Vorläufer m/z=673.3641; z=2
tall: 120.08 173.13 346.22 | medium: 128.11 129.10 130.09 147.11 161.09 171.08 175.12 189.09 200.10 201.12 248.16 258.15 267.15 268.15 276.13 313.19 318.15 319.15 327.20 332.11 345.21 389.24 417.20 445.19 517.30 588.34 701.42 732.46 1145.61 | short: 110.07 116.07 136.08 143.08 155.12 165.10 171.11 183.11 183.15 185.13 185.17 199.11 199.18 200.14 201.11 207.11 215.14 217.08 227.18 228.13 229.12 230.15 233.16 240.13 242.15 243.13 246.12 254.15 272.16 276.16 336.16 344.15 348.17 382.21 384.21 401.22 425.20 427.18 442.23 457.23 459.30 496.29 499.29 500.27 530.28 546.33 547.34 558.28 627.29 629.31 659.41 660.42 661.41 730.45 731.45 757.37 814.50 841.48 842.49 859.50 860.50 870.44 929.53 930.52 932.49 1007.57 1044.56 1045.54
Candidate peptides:
1) TVTDDLIAQLEK [99%]
Modifications: none; Elemental formula: C58H100N14O22; Precursor error: -0.0 ppm; Backbone bonds with an ion: 9 of 11; Specificity: one end was not made by the enzyme; Order taken from the database: T1-V2, L10-E11
Ions assigned:
* 129.10 = y1-18
* 130.09 = y1-17
* 147.11 = y1
* 173.13 = a2
* 183.11 = b2-18
* 201.12 = b2
* 258.15 = y2-18
* 313.19 = internal IAQ
* 332.11 = internal TDD
* 344.15 = internal DDL
* 389.24 = y3
* 417.20 = b4
* 445.19 = internal TDDL
* 457.23 = internal DDLI
* 499.29 = y4-18
* 500.27 = y4-17
* 517.30 = y4
* 588.34 = y5
* 627.29 = b6-18
* 701.42 = y6
* 814.50 = y7
* 929.53 = y8
* 1044.56 = y9
* 1145.61 = y10

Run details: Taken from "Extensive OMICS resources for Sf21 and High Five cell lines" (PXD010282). Organisms in this study: Spodoptera frugiperda and Trichoplusia ni. Experimental condition: strain: Sf21; material: cells; extract: tryptic peptides, high pH reversed-phase prefractionated; method: MaxQuant Andromeda peak list, HCD FTMS. Protease: trypsin. Processing: isotope clusters collapsed and converted to charge 1; other peaks left as measured.